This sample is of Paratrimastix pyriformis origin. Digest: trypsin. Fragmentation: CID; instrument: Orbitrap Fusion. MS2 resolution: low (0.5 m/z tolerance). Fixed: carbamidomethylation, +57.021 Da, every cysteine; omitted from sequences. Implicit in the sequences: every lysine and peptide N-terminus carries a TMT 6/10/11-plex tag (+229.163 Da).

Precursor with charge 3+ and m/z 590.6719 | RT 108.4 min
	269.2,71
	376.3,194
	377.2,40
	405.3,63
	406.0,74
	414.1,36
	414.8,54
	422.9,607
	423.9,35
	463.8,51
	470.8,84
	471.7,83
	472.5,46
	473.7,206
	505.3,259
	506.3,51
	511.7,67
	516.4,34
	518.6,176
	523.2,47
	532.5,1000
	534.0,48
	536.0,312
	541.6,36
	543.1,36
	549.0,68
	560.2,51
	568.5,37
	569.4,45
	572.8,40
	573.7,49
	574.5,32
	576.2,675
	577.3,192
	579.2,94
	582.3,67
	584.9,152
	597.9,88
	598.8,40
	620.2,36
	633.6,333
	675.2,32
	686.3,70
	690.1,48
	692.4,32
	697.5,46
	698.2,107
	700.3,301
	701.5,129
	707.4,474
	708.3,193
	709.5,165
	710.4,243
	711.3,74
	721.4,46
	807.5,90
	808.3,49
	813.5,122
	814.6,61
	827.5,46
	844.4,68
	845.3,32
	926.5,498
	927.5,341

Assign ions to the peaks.
mz,ion
376.3,y1
505.3,y2
576.2,y3
707.4,y4
844.4,y5
422.9,y5^2
536.0,y7^2
700.3,b4
813.5,b5
926.5,b6
463.8,b6^2
532.5,b7^2
597.9,b8^2
633.6,b9^2
377.2,y1 isotope
506.3,y2 isotope
577.3,y3 isotope
701.5,b4 isotope
708.3,y4 isotope
814.6,b5 isotope
845.3,y5 isotope
927.5,b6 isotope

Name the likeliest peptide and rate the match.
1) QINDLLHMAEK (confidence 99%)